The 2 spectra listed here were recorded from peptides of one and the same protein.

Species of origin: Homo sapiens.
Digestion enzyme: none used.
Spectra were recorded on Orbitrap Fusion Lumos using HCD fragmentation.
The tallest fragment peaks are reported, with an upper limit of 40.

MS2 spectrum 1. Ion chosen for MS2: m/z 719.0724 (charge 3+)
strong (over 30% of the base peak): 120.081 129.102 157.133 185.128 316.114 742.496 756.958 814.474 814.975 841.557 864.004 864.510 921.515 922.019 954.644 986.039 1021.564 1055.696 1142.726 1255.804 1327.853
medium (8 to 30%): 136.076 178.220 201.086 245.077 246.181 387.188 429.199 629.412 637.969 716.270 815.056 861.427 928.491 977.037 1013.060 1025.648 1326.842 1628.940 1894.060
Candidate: IAEDVDGEALSTLVLNRLKV
Reliability: high
Matched peaks: y2 at 246.181, y5 at 629.412, y6 at 742.496, y7 at 841.557, y8 at 954.644, y9 at 1055.696, y10 at 1142.726, y11 at 1255.804, y12 at 1326.842, y14^2+ at 756.958, y15^2+ at 814.474, y16^2+ at 864.004, y17^2+ at 921.515, y18^2+ at 986.039, y19^2+ at 1021.564, b2 at 185.128, b4 at 429.199, y18-H2O^2+ at 977.037, y19-NH3^2+ at 1013.060, a2 at 157.133, int. AE at 201.086, int. ED at 245.077, int. AED at 316.114, y15^2+ iso1 at 814.975, y16^2+ iso1 at 864.510, y17^2+ iso1 at 922.019, y12 iso1 at 1327.853

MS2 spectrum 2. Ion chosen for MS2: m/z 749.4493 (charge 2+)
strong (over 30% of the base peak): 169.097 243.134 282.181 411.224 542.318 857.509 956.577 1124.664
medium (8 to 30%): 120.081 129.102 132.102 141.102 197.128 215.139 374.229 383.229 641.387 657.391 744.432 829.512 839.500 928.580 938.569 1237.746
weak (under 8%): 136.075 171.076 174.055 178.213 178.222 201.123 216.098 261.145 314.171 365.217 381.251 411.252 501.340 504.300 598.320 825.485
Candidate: KISSIQSIVPALEI
Reliability: high
Matched peaks: y1 at 132.102, y2 at 261.145, y3 at 374.229, y5 at 542.318, y6 at 641.387, b6 at 657.391, b8 at 857.509, b9 at 956.577, b11 at 1124.664, b12 at 1237.746, y2-H2O at 243.134, b8-H2O at 839.500, b9-H2O at 938.569, a8 at 829.512, a9 at 928.580, int. PA-CO at 141.102, int. PA at 169.097, int. VP at 197.128, int. IS at 201.123, int. QS at 216.098, int. PAL at 282.181, int. ALE at 314.171, int. IVPA at 381.251, int. PALE at 411.224

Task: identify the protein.
60 kDa heat shock protein, mitochondrial (HSPD1, P10809).

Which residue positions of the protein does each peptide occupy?
KISSIQSIVPALEI (250-263), IAEDVDGEALSTLVLNRLKV (274-293).

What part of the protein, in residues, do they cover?
34 of 573 amino acid residues (6%).